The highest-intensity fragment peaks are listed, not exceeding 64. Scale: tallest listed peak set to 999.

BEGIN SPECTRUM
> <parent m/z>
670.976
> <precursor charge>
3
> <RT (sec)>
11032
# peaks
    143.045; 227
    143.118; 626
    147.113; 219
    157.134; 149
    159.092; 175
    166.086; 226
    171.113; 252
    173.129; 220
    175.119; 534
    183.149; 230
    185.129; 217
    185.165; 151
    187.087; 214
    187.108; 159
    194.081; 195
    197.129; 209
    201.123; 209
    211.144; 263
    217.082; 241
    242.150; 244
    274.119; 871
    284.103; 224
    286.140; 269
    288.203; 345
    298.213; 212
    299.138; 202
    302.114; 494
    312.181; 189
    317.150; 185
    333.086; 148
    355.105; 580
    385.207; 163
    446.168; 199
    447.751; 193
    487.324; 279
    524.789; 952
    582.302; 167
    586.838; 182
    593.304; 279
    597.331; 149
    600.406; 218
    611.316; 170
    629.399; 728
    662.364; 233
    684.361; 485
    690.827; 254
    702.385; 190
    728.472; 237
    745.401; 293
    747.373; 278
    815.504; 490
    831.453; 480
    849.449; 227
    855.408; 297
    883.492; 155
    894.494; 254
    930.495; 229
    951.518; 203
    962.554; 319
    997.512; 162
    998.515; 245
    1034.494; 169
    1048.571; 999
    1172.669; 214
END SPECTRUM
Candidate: DWSELGC[+57.0215]DPGPISWVHR (0.99)
Modifications: carbamidomethylation on C7; Elemental formula: C89H127N25O27S; Explained intensity: 38%; Cleavages seen: 11 of 16; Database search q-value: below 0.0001; Observed mass: 2009.906 Da
Identified fragments:
y(9)	1048.571
y(9)^2	524.789
a(2)	274.119
y(1)	175.119
b(2)	302.114
y(5)	684.361
y(15)^2	855.408
y(13)^2	747.373
y(12)^2	690.827
y(7)	894.494
b(2)-H2O	284.103
y(8)	951.518
LGC[+57.0215]D internal	446.168
y(7)^2	447.751
y(2)	312.181
Imm-W	159.092
y(10)^2	582.302
y(4)	597.331
GC[+57.0215]D internal	333.086

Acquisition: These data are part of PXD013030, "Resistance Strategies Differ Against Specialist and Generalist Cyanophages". Sample details: organism: Synechococcus; treatment: cyanophage infection. The proteins were cleaved with trypsin. Acquired on Q Exactive with HCD.